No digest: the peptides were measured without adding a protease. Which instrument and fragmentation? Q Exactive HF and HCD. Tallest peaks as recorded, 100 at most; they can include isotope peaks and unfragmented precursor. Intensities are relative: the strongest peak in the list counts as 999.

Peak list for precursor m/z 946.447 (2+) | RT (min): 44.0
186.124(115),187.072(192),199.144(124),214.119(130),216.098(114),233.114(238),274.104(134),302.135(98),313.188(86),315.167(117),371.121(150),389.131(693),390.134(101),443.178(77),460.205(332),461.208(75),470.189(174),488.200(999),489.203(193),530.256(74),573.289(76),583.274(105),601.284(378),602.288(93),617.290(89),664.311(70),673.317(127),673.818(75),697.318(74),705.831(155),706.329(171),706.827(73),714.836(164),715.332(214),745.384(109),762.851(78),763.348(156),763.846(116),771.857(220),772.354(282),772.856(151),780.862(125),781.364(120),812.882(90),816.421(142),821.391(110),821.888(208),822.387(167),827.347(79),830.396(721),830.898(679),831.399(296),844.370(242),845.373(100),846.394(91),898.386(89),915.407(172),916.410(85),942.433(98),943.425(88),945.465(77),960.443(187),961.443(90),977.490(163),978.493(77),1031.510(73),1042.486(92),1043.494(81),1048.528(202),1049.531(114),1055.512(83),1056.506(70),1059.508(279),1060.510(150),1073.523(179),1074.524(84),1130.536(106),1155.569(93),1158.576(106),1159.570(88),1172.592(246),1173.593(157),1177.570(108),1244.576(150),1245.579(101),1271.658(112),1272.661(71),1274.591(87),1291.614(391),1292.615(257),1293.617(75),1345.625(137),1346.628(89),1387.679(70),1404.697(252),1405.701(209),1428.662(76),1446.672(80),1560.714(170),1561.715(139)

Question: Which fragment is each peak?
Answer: int NV-CO 186.124 | b2 187.072 | int VV 199.144 | int NV 214.119 | int NT 216.098 | y2 233.114 | b3 274.104 | int SDV 302.135 | int NVV 313.188 | int TNV 315.167 | b4-H2O 371.121 | b4 389.131 | b4 iso1 390.134 | a5 460.205 | a5 iso1 461.208 | b5-H2O 470.189 | b5 488.200 | b5 iso1 489.203 | a6 573.289 | b6-H2O 583.274 | b6 601.284 | b6 iso1 602.288 | b13-H2O++ 664.311 | b13++ 673.317 | b13++ iso1 673.818 | b7-H2O 697.318 | b14-H2O++ 714.836 | b7 715.332 | b15-H2O++ 771.857 | b15-NH3++ 772.354 | b15-NH3++ iso1 772.856 | b15++ 780.862 | b15++ iso1 781.364 | b16-H2O++ 821.391 | b16-NH3++ 821.888 | b16-NH3++ iso1 822.387 | b8-NH3 827.347 | b16++ 830.396 | b16++ iso1 830.898 | b16++ iso2 831.399 | b8 844.370 | b8 iso1 845.373 | b9-NH3 898.386 | b9 915.407 | b9 iso1 916.410 | y9 977.490 | y9 iso1 978.493 | y10-NH3 1031.510 | y10 1048.528 | y10 iso1 1049.531 | b11 1130.536 | y11 1177.570 | b12 1244.576 | b12 iso1 1245.579 | y12-NH3 1274.591 | y12 1291.614 | y12 iso1 1292.615 | y12 iso2 1293.617 | b13 1345.625 | b13 iso1 1346.628 | y13-NH3 1387.679 | y13 1404.697 | y13 iso1 1405.701 | b14-H2O 1428.662 | b14 1446.672 | b15 1560.714 | b15 iso1 1561.715

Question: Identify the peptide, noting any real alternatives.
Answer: DASDVINEAKSNTTNVVD
Confidence: confident

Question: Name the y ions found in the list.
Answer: y2, y9, y10, y11, y12 and y13.

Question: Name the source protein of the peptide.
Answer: Uncharacterized protein (LOC112272658, A0A2K1IX92), residues 201 to 218.

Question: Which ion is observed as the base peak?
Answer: Ion b5 is the peak at m/z 488.200: the first 5 residues (DASDV), charge 1+.

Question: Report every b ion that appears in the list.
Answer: b2, b3, b4, b5, b6, b7, b8, b9, b11, b12, b13, b14, b15 and b16.